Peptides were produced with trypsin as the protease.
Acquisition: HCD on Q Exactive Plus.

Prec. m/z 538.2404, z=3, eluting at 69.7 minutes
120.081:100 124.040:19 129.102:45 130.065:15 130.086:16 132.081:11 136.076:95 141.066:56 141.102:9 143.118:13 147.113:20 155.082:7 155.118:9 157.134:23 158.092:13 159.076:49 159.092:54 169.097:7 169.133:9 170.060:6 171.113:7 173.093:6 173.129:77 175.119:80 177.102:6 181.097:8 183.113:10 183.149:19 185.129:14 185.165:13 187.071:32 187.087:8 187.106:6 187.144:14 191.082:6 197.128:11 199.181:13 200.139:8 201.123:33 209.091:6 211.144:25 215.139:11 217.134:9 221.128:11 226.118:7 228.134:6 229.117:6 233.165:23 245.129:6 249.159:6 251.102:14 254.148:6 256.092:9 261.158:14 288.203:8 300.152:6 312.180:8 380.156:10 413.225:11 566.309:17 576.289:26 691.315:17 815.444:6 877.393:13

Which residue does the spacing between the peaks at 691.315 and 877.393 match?
The match is tryptophan (W): gap 186.078, residue mass 186.079.

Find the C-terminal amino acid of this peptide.
Arginine, written R.

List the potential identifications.
GESLADYWDYTHR
ID confidence: 99%

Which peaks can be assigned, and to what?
{"y1": 175.119, "y2": 312.180, "y3": 413.225, "y4": 576.289, "y5": 691.315, "y6": 877.393, "b2": 187.071, "y1-NH3": 158.092, "b3-H2O": 256.092, "a2": 159.076, "int LAD": 300.152, "Y immonium": 136.076, "W immonium": 159.092}

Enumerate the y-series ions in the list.
y1, y2, y3, y4, y5 and y6.

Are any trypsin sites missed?
None.